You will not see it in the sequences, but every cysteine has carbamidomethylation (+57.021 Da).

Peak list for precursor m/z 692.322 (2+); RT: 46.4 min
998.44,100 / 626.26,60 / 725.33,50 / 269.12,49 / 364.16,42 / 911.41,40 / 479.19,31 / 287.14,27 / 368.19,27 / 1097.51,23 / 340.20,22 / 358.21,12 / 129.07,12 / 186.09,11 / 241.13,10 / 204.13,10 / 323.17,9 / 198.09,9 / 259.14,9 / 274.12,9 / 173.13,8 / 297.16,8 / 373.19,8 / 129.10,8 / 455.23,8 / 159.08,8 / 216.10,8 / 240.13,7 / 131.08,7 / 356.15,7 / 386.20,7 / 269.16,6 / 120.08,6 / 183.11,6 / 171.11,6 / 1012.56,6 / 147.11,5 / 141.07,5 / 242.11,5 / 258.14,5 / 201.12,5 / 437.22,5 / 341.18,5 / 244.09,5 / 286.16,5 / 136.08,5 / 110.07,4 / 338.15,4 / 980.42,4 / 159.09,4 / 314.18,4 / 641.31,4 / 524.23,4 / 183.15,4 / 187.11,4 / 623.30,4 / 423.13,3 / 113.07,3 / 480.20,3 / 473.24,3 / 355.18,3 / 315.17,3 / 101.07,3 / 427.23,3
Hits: {"AGGTVSWVFDCGK": "secure"}
Calculated monoisotopic mass: 1382.6289 Da | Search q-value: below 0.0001 | Protein: DUF3277 family protein (GPY51_13670, A0A6L9JQ43) | Observed mass: 1382.629 Da
What each peak is: y8 at 998.44, y5 at 626.26, y6 at 725.33, b4-H2O at 269.12, y3 at 364.16, y7 at 911.41, y4 at 479.19, b4 at 287.14, b5-H2O at 368.19, y9 at 1097.51, a5 at 358.21, b2 at 129.07, b3 at 186.09, y2 at 204.13, int GGT-H2O at 198.09, a4 at 259.14, int SW at 274.12, int TV-CO at 173.13, int VSW at 373.19, y1-H2O at 129.10, b6-H2O at 455.23, int GT at 159.08, int GGT at 216.10, int GTV-H2O at 240.13, int GT-CO at 131.08, b5 at 386.20, immonium F at 120.08, int TV-H2O at 183.11, y1 at 147.11, int GT-H2O at 141.07, int GTV at 258.14, int TV at 201.12, int WV at 286.16, y8-H2O at 980.42, immonium W at 159.09, b7-H2O at 641.31, y2-NH3 at 187.11, int FDC at 423.13, y4 13C at 480.20, b6 at 473.24, int VSW-H2O at 355.18, int GGTV at 315.17, a2 at 101.07

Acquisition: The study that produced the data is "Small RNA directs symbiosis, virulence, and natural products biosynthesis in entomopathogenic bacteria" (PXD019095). The sample comes from Photorhabdus laumondii. Cleavage enzyme: trypsin. Measured on Q Exactive.